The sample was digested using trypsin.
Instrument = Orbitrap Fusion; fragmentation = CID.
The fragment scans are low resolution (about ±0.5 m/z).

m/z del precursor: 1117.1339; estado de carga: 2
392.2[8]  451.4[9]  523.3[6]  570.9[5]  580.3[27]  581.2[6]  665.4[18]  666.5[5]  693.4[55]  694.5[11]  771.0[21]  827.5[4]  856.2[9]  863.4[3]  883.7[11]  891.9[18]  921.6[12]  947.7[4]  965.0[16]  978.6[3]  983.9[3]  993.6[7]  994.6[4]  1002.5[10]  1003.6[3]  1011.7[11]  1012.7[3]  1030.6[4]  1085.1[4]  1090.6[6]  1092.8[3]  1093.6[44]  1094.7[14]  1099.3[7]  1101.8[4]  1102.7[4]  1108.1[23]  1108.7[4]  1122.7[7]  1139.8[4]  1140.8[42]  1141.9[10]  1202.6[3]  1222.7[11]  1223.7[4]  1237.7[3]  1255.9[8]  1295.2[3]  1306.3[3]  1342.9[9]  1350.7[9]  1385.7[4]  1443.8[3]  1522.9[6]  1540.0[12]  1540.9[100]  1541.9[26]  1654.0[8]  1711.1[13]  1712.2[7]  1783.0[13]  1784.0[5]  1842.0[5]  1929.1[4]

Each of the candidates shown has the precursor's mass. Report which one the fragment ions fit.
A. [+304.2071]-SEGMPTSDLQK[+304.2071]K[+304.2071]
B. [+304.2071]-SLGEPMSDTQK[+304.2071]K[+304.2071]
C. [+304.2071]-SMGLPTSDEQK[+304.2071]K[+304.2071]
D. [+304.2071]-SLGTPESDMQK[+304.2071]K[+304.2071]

C, which is [+304.2071]-SMGLPTSDEQK[+304.2071]K[+304.2071]. Matches among the b and y ions: 11 for A, 10 for B, 25 for C and 10 for D.

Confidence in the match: 99%
What each peak is:
451.4 y1
883.7 y2
1011.7 y3
1140.8 y4
1255.9 y5
1342.9 y6
1443.8 y7
1540.9 y8
771.0 y8++
1654.0 y9
827.5 y9++
1711.1 y10
856.2 y10++
1842.0 y11
921.6 y11++
392.2 b1
523.3 b2
580.3 b3
693.4 b4
978.6 b7
1093.6 b8
1222.7 b9
1350.7 b10
1783.0 b11
993.6 y3-H2O
1122.7 y4-H2O
1237.7 y5-H2O
1522.9 y8-H2O
665.4 a4
1108.1 precursor-H2O++
581.2 b3 isotope
694.5 b4 isotope
1012.7 y3 isotope
1094.7 b8 isotope
1141.9 y4 isotope
1223.7 b9 isotope
1541.9 y8 isotope
1712.2 y10 isotope
1784.0 b11 isotope